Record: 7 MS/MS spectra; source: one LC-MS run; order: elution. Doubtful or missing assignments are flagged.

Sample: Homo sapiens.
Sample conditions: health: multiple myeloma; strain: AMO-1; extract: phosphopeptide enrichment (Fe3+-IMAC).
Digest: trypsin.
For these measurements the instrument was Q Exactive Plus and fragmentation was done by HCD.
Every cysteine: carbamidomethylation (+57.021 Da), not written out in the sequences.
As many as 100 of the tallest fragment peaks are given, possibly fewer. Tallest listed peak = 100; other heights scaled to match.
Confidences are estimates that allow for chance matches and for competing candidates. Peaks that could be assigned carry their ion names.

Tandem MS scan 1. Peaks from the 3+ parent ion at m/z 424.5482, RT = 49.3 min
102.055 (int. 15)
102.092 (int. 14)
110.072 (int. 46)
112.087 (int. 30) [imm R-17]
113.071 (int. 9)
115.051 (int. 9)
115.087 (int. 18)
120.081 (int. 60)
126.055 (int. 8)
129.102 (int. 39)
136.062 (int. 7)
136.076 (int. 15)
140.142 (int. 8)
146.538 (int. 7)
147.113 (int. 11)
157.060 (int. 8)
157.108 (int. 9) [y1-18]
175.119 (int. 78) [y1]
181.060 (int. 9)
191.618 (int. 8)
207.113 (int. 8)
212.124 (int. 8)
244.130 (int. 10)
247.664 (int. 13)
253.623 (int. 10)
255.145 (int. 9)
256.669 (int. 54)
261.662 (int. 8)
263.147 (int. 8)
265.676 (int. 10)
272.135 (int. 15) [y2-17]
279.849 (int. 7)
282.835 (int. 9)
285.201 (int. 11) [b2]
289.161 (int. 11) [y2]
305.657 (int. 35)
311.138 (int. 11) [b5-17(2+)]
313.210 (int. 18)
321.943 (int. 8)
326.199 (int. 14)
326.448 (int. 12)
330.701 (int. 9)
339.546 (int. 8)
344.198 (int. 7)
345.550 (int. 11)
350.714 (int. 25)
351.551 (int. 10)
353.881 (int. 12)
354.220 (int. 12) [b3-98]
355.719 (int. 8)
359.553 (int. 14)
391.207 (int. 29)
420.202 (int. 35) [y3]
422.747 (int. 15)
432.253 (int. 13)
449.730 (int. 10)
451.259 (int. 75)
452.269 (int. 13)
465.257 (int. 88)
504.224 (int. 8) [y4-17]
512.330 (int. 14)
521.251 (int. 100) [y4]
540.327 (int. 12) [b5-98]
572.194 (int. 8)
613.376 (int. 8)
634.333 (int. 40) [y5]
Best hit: RKS(ph)SVLTMNR, 60%; else RKSS(ph)VLTMNR, 40%

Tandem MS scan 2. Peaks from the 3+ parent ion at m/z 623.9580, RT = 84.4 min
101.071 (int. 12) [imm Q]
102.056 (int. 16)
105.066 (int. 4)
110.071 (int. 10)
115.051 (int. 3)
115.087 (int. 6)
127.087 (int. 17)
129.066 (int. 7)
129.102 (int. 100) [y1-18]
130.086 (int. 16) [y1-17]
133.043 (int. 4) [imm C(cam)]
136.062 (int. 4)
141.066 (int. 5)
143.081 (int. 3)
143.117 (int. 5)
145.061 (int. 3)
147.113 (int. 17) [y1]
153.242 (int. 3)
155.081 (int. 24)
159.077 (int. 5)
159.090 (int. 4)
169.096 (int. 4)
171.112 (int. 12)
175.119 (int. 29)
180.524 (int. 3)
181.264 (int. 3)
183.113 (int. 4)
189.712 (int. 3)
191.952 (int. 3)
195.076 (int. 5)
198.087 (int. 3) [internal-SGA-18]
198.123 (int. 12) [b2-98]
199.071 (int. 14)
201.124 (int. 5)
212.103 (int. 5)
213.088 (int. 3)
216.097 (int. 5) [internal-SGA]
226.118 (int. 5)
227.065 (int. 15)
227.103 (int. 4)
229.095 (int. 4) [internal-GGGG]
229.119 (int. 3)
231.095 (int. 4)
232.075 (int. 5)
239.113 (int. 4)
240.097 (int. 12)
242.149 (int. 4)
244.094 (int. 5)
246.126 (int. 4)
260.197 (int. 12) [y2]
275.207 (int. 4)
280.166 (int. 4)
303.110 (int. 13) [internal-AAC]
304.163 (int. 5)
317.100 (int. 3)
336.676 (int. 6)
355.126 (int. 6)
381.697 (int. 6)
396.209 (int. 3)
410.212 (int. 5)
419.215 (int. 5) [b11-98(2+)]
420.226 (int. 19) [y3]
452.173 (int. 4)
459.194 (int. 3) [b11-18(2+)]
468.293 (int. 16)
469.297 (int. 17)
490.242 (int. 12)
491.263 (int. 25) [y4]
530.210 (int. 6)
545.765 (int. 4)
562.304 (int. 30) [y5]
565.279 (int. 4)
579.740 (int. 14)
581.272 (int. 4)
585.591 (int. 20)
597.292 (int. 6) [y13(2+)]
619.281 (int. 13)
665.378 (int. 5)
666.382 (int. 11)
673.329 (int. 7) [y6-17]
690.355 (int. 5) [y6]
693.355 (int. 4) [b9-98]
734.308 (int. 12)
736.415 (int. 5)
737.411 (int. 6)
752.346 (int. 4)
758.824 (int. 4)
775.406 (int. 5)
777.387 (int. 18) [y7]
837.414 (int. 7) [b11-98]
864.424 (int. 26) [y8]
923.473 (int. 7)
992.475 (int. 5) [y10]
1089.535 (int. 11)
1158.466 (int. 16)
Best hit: KS(ph)PLGGGGGSGASSQAACLK, 80%; else KSPLGGGGGS(ph)GASSQAACLK, 20%

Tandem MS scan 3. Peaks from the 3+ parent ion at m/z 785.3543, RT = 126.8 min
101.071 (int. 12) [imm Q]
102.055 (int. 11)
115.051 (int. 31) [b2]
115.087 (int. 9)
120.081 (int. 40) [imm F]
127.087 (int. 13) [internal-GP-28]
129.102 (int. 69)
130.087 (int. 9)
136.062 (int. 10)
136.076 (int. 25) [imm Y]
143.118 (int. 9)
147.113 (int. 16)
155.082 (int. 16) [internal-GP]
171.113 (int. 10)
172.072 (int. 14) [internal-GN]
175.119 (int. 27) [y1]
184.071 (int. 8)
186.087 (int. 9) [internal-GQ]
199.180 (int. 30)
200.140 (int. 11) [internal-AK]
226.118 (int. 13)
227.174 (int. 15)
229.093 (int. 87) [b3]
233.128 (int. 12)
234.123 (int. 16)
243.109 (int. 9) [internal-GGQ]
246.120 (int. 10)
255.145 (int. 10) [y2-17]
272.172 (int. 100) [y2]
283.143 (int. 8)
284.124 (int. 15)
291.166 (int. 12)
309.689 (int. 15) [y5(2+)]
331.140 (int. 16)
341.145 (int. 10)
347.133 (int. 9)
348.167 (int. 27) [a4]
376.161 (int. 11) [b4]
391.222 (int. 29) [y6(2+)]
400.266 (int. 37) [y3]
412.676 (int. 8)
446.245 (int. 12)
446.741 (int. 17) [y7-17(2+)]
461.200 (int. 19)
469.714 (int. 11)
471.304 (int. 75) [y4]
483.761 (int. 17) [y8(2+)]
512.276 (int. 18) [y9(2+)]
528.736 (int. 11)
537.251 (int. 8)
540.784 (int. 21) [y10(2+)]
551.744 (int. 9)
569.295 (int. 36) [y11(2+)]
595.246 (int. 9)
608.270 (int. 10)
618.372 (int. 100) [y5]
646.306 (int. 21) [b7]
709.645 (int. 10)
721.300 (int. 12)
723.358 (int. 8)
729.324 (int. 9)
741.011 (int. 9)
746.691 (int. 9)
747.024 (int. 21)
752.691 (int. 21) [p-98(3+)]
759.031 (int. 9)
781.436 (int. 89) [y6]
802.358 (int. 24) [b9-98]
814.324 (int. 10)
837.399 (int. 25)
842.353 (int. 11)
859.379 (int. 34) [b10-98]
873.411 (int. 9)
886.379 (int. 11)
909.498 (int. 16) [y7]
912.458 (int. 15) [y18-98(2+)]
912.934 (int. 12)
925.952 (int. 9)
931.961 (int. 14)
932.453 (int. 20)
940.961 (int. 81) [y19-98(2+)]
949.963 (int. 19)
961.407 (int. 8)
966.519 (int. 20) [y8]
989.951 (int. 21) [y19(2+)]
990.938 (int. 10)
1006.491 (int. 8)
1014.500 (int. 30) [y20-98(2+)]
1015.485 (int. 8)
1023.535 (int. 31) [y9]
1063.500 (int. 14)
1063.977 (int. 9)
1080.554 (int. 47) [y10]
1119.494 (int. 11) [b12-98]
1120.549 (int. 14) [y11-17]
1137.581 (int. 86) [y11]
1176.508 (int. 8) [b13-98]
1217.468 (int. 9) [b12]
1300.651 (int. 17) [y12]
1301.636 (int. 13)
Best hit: GGNFGGRSS(ph)GPYGGGGQYFAKPR, 65%; else GGNFGGRS(ph)SGPYGGGGQYFAKPR, 30%

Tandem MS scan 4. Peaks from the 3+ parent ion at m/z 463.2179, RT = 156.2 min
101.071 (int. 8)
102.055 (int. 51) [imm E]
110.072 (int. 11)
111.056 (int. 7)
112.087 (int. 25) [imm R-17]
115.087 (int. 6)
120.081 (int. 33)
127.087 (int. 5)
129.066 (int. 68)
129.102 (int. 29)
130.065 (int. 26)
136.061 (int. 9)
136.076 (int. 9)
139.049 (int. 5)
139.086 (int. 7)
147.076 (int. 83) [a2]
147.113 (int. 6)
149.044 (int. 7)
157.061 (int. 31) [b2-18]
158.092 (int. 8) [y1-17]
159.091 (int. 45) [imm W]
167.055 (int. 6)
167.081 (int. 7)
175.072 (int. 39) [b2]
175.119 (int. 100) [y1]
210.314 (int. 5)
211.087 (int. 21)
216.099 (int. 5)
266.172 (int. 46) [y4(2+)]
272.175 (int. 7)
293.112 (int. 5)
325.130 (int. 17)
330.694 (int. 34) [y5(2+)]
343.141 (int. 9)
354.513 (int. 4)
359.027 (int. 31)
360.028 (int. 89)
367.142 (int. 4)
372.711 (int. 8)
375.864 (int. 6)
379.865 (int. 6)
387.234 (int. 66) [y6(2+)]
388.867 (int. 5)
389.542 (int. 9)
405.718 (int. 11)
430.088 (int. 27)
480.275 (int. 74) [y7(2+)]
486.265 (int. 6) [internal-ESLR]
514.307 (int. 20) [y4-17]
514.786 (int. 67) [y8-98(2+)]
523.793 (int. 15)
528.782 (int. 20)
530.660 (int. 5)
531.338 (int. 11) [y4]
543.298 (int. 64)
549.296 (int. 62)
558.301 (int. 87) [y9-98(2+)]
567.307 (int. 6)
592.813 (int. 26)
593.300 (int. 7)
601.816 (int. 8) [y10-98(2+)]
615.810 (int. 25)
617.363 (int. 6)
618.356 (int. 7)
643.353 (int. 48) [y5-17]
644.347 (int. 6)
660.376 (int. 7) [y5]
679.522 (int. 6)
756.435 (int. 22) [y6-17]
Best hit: SSSS(ph)WIESLRR, 50%; else SSS(ph)SWIESLRR, 40%

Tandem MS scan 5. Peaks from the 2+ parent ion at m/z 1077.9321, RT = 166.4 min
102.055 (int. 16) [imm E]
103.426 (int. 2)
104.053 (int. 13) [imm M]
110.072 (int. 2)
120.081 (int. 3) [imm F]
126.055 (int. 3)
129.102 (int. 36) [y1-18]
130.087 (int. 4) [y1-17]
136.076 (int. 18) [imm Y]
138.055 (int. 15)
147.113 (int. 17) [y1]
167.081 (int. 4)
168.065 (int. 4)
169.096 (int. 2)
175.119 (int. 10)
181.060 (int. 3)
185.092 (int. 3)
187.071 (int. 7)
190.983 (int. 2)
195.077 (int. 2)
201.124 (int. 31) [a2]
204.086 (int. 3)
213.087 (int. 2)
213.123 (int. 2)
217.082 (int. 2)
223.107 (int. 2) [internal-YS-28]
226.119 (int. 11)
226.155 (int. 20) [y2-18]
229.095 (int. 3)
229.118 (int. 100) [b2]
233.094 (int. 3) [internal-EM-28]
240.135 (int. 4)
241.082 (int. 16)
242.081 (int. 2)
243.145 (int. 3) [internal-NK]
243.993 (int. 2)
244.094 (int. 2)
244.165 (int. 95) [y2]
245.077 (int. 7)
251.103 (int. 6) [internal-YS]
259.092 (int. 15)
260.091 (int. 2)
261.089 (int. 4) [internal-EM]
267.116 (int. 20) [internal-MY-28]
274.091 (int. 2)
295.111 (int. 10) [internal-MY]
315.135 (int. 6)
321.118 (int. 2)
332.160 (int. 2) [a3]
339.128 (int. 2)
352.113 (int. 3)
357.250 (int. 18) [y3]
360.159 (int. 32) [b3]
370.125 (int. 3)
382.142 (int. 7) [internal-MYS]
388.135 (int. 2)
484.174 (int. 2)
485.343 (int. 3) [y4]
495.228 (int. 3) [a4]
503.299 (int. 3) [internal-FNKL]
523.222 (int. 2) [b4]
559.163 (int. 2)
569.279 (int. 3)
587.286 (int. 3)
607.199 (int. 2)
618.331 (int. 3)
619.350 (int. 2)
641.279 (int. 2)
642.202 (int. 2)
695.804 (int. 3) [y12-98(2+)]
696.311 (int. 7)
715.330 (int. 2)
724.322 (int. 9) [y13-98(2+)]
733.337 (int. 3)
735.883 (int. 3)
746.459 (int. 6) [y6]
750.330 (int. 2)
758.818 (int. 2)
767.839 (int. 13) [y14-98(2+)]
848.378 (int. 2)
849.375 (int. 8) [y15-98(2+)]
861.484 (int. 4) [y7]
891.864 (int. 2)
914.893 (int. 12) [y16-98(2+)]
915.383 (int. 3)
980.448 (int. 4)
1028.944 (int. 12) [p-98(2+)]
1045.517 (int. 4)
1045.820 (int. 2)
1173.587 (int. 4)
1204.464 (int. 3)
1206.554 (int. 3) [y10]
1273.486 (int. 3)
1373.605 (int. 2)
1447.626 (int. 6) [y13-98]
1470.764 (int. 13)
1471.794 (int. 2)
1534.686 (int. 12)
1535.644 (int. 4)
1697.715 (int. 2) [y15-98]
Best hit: VEMYSGS(ph)DDDDDFNKLPK, 98%
Modifications: phosphorylation on S7; Error: -0.2 ppm; Intensity explained: 69%; Stretches of unproven order: V1-E2, S5-D8, F13-N14

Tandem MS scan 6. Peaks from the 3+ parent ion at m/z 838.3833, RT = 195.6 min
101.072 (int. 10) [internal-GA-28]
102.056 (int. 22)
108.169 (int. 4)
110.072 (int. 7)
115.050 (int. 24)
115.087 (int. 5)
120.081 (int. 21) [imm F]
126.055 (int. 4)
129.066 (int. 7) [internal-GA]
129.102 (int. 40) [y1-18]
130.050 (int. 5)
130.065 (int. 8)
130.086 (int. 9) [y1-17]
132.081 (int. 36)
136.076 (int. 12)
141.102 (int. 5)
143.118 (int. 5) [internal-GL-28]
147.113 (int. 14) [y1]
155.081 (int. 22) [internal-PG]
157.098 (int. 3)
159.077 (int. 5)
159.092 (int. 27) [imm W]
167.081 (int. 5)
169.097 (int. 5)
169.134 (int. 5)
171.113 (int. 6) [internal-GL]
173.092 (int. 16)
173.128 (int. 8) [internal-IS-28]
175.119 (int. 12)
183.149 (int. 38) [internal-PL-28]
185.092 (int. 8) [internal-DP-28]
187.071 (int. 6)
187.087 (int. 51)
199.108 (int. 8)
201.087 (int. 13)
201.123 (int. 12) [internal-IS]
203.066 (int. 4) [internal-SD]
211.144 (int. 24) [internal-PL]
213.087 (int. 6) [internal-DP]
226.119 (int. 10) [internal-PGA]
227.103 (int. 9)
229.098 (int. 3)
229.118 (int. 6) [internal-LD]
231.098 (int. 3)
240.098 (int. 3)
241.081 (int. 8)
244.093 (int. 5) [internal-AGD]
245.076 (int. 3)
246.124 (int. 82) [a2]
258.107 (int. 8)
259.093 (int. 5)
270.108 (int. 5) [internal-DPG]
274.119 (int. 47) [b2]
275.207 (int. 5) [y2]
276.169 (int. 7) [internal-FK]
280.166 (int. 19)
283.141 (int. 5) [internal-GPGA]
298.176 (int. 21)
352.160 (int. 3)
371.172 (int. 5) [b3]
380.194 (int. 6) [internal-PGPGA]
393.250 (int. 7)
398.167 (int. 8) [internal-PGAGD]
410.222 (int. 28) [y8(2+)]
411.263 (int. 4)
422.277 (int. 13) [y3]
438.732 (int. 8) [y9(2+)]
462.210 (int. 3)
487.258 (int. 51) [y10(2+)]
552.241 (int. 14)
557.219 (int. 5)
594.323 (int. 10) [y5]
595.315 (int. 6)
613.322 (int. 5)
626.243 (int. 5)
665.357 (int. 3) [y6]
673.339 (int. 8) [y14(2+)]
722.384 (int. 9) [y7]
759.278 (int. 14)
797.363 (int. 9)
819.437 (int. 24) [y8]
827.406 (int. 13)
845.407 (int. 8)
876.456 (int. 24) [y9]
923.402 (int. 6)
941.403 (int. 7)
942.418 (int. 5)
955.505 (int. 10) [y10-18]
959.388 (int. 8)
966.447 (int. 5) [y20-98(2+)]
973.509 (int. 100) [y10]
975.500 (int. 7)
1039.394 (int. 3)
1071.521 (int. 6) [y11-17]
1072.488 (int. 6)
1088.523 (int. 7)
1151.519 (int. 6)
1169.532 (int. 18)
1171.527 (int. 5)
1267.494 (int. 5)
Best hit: SWPLS(ph)ISDSDSGLDPGPGAGDFKK, 70%; else SWPLSIS(ph)DSDSGLDPGPGAGDFKK, 20%; else SWPLSISDS(ph)DSGLDPGPGAGDFKK, 10%

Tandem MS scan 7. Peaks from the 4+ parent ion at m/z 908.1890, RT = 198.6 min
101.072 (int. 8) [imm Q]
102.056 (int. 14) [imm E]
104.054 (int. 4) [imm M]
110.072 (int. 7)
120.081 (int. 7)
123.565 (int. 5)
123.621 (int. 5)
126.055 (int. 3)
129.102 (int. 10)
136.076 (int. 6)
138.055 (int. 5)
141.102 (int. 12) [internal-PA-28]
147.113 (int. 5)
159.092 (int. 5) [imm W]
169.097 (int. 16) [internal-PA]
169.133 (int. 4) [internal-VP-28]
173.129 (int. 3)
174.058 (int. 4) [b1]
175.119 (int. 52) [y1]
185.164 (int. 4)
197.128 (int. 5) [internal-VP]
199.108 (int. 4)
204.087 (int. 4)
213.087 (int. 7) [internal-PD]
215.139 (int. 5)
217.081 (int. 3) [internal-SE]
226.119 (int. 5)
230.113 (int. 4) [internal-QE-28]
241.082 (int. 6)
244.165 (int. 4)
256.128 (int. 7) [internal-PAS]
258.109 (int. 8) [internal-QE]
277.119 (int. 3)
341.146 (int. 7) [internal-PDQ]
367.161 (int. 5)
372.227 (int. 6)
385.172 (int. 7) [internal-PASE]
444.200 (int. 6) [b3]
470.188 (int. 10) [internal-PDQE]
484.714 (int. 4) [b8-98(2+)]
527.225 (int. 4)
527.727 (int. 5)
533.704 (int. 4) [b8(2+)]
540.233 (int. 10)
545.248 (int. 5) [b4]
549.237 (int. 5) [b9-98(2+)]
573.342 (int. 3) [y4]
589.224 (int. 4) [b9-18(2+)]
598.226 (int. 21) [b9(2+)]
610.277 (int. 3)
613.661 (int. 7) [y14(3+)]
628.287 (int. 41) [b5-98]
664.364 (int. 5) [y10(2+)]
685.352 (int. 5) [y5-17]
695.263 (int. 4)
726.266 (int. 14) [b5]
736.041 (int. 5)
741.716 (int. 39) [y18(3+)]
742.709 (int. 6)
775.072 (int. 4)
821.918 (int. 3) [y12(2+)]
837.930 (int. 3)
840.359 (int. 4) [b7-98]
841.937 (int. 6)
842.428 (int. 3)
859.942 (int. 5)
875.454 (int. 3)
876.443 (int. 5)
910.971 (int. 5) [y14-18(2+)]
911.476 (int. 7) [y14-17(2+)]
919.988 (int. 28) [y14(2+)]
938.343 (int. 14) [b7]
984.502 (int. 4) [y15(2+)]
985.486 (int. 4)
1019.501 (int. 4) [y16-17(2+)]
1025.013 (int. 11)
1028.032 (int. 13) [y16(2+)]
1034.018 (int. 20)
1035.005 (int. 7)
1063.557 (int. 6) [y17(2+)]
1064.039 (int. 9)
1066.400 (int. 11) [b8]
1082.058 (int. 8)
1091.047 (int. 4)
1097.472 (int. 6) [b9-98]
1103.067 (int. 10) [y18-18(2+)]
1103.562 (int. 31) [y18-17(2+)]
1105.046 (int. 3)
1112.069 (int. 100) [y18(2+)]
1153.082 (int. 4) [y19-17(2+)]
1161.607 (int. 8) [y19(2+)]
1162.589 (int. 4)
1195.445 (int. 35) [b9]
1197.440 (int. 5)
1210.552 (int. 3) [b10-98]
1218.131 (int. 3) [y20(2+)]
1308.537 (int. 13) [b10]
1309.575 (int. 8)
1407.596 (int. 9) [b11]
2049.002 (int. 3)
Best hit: (ac)-MNRTT(ph)PDQELVPASEPVWERPWSVEEIRR, 95%
Modifications: acetylation on the N-terminus and phosphorylation on T5; Error: +3.7 ppm; Intensity explained: 72%; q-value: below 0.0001; Stretches of unproven order: N2-R3, P6-D7, P16-V17, W18-E19, R20-E25, E26-R28